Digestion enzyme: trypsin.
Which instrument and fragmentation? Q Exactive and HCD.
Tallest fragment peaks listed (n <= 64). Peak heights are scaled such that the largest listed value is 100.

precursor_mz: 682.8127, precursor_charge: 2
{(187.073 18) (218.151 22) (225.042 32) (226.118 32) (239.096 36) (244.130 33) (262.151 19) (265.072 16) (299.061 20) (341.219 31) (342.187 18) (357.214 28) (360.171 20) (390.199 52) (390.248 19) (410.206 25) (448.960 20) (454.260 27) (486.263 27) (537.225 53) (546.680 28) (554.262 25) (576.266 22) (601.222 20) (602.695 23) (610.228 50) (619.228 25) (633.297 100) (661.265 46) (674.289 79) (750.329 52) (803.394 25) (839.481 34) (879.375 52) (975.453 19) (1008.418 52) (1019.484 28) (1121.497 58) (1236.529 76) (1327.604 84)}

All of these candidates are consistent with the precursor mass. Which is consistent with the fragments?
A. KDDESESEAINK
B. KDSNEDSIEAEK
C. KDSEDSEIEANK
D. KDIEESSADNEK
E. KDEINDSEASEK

Option D. b and y ions matched: 3 for A, 3 for B, 3 for C, 10 for D and 5 for E.

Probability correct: 0.99
Assignments: 226.118 = b2-18, 244.130 = b2, 357.214 = b3, 390.199 = y3, 486.263 = b4, 576.266 = y5, 750.329 = y7, 879.375 = y8, 1008.418 = y9, 1121.497 = y10, 1236.529 = y11